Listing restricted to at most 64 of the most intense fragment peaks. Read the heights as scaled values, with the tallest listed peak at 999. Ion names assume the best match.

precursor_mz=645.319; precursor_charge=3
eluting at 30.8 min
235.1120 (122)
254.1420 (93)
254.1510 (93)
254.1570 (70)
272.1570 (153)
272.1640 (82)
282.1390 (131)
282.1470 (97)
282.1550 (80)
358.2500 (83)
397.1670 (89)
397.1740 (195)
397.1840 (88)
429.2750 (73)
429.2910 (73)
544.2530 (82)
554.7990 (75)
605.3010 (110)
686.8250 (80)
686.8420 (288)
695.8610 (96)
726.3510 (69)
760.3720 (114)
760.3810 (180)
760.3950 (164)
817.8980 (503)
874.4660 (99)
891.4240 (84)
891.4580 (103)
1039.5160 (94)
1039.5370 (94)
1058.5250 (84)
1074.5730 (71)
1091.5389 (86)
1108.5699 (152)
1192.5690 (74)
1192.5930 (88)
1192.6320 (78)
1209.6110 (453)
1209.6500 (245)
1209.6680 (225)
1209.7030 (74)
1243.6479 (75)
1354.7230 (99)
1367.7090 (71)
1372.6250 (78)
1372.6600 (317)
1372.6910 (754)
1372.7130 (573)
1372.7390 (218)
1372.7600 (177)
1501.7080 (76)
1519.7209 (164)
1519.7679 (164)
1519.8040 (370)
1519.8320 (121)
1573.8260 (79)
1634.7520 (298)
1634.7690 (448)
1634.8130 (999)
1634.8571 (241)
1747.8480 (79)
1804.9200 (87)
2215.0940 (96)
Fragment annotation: 1108.5699 = y9 | 554.7990 = y9++ | 1209.6110 = y10 | 605.3010 = y10++ | 1372.6910 = y11 | 686.8420 = y11++ | 1519.7679 = y12 | 760.3810 = y12++ | 1634.7690 = y13 | 817.8980 = y13++ | 1747.8480 = y14 | 874.4660 = y14++ | 1804.9200 = y15 | 891.4240 = y7-NH3 | 1091.5389 = y9-NH3 | 1192.5930 = y10-NH3 | 1354.7230 = y11-H2O | 1501.7080 = y12-H2O | 282.1470 = b3-H2O | 397.1740 = b4-H2O | 544.2530 = b5-H2O | 272.1570 = a3
Candidate sequences:
1. EGIDFYTSITRARFEE, 0.90
Molecular formula: C86H128N22O29
Intensity explained: 40%
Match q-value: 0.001
Observed mass: 1932.935 Da
Order not shown by the fragments: S8-E16

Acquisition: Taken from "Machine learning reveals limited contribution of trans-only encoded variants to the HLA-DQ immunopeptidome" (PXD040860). Source species: Homo sapiens. Peptides analyzed as is, no protease digest. For these measurements the instrument was TripleTOF 5600.